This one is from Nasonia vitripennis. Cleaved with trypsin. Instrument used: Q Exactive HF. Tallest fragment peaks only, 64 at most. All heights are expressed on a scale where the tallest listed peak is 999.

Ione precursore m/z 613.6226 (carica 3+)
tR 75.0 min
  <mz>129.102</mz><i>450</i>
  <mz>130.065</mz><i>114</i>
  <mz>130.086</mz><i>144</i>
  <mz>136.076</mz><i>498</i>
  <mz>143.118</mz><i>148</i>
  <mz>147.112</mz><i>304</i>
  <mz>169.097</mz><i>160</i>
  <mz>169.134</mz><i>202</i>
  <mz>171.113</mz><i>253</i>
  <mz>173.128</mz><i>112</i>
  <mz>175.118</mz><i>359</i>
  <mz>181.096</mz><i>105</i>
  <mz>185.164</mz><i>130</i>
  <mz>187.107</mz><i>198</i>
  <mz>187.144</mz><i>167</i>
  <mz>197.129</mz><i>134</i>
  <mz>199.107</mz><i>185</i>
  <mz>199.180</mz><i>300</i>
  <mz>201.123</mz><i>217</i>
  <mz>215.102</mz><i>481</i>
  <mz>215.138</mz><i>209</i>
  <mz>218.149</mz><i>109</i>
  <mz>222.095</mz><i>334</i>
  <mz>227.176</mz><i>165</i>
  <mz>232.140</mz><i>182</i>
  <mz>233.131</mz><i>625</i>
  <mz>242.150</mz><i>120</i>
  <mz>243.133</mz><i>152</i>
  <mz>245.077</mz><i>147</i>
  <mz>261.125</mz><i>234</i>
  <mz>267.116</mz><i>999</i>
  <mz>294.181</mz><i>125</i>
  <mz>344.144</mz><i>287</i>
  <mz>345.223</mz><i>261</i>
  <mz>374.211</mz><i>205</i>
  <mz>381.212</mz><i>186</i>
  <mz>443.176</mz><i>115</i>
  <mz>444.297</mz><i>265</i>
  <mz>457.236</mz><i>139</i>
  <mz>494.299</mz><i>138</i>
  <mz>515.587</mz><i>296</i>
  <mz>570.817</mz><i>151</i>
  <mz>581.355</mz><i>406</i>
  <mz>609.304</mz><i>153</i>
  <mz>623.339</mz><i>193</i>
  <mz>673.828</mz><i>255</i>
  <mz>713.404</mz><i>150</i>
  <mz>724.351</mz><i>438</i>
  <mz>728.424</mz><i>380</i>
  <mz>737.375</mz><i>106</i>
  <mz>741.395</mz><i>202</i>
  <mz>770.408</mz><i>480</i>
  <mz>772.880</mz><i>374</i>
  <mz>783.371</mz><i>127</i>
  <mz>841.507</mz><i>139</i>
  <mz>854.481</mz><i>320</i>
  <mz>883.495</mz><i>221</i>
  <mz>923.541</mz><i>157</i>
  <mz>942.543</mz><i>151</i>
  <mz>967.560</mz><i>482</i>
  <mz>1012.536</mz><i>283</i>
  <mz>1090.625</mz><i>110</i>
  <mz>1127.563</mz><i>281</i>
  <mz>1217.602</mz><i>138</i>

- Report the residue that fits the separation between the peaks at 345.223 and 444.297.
  The interval measures 99.074 and matches valine (V), residue mass 99.068.

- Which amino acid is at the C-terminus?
  Arginine, symbol R.

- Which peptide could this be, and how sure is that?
  MYPTEDC[Carbamidomethyl]TLFHVLGR
Reliability: confident, 99%

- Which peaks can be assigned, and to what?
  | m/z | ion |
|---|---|
| 136.076 | imm. Y |
| 175.118 | y_1 |
| 232.140 | y_2 |
| 267.116 | a_2 |
| 345.223 | y_3 |
| 443.176 | internal PTED |
| 444.297 | y_4 |
| 515.587 | y_13³⁺ |
| 581.355 | y_5 |
| 609.304 | y_10²⁺ |
| 673.828 | y_11²⁺ |
| 724.351 | y_12²⁺ |
| 728.424 | y_6 |
| 772.880 | y_13²⁺ |
| 841.507 | y_7 |
| 942.543 | y_8 |
| 1217.602 | y_10 |
Likely also present: VDELFEIYAK, 2+, precursor 613.82. Ions: y_1 147.112, b_2 215.102, y_2 218.149, b_3 344.144, y_3 381.212, y_4 494.299, y_5 623.339, y_6 770.408, y_7 883.495, y_8 1012.536, y_9 1127.563